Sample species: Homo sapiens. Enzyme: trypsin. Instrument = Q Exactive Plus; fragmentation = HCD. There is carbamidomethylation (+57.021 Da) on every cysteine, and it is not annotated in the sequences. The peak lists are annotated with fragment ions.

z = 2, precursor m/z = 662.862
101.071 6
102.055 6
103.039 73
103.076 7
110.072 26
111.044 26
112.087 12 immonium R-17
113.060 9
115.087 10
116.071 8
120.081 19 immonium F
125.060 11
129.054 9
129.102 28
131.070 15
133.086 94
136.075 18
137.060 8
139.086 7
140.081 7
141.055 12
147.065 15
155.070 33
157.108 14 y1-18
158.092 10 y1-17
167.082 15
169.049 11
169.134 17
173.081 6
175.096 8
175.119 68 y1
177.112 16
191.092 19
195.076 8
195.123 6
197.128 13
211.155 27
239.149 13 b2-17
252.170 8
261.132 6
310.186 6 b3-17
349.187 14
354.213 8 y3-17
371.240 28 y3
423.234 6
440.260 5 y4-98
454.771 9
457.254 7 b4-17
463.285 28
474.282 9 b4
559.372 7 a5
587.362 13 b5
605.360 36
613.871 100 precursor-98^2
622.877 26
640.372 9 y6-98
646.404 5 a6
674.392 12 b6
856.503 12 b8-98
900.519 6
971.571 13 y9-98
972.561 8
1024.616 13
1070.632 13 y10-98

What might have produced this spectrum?
RVAFISLS[Phospho]PVR, probability 0.98

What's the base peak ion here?
m/z 613.871 is precursor-98^2: the whole peptide after loss of phosphoric acid.